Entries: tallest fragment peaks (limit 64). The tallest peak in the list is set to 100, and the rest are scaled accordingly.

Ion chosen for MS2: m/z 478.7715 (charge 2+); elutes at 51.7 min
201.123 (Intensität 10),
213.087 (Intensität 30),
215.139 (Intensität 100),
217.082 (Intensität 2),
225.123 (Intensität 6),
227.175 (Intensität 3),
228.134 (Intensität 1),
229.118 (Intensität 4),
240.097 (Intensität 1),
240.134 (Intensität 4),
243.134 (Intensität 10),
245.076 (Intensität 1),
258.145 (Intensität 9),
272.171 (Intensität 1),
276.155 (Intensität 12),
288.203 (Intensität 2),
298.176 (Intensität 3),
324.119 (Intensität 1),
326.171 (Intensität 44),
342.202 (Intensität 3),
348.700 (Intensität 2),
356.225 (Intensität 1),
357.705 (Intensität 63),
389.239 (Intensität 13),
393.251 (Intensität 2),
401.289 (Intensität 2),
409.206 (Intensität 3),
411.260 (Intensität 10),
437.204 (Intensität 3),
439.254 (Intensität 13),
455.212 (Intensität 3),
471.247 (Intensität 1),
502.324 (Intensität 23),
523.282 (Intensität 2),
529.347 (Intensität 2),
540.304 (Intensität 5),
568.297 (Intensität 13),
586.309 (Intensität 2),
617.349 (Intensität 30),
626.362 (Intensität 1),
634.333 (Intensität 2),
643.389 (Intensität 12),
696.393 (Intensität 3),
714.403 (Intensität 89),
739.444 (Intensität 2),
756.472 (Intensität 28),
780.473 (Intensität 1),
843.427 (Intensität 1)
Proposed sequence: EIPDLLEK, 99%
Modified residues: none
Chemical formula: C43H73N9O15
Theoretical neutral mass: 955.5226 Da
Mass error: +6.1 ppm
Matched intensity: 85%
Bonds covered: 5 of 7
Order not fixed by the main ion series: E1-I2, E7-K8
Ion assignments: 276.155 (y2), 389.239 (y3), 502.324 (y4), 617.349 (y5), 714.403 (y6), 357.705 (y6 2+), 243.134 (b2), 455.212 (b4), 568.297 (b5), 258.145 (y2-H2O), 696.393 (y6-H2O), 348.700 (y6-H2O 2+), 225.123 (b2-H2O), 437.204 (b4-H2O), 215.139 (a2), 540.304 (a5), 201.123 (internal DL-CO), 213.087 (internal PD), 227.175 (internal LL), 229.118 (internal DL), 326.171 (internal IPD), 342.202 (internal DLL), 439.254 (internal IPDL), 471.247 (internal DLLE)

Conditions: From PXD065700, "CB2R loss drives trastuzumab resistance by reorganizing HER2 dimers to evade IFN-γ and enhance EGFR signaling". The sample derives from Homo sapiens. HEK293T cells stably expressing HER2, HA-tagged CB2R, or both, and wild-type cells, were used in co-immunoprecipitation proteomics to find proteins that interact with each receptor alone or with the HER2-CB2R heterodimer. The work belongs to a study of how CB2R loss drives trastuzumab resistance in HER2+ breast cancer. Experimental condition: strain: HEK293T; material: cells; genotype: HER2 overexpression. The digestion used trypsin. These are HCD spectra acquired on Q Exactive.